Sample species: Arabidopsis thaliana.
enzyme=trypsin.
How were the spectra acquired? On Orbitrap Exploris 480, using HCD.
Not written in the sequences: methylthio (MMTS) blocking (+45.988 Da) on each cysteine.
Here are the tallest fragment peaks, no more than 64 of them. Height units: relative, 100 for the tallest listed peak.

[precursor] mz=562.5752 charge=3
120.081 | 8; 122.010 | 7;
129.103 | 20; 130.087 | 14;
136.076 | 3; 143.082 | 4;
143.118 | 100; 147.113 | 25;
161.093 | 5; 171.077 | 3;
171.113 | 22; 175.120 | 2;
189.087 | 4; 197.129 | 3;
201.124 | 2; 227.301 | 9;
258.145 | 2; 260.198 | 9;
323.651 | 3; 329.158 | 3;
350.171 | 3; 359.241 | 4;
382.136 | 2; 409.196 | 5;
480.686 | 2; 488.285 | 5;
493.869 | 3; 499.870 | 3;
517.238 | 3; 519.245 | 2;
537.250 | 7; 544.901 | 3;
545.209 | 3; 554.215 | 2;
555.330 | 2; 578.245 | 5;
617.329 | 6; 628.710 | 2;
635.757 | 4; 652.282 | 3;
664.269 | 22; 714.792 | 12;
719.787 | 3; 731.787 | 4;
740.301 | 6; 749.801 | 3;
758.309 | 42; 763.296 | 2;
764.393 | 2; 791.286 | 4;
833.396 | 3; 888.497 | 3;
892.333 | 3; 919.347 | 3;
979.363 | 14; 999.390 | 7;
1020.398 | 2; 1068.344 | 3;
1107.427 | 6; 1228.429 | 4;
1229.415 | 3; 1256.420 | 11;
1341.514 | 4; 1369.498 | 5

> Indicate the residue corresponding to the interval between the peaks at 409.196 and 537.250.
A difference of 128.054 is observed; it matches glutamine (Q), residue mass 128.059.

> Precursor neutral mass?
From (m/z − 1.00728) × 3 we get 1684.704 Da.

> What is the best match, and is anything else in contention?
GLSTGDRPTCDQCLK (very strong)

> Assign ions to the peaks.
a2 = 143.118 | y13^2 = 758.309 | y1 = 147.113 | b2 = 171.113 | y11^2 = 664.269 | y1-H2O = 129.103 | y1-NH3 = 130.087 | y12^2 = 714.792 | y2 = 260.198 | y4 = 537.250 | y9^2 = 578.245 | y3 = 409.196 | internal ST-CO = 161.093 | internal ST = 189.087 | y10^2 = 635.757 | internal ST-H2O = 171.077 | y13-NH3^2 = 749.801 | internal GDR = 329.158 | y5 = 652.282 | b3 = 258.145 | internal LS = 201.124 | y4-H2O = 519.245

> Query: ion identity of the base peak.
Peak m/z 143.118 -> a2: the first 2 residues (GL), charge 1+, minus CO.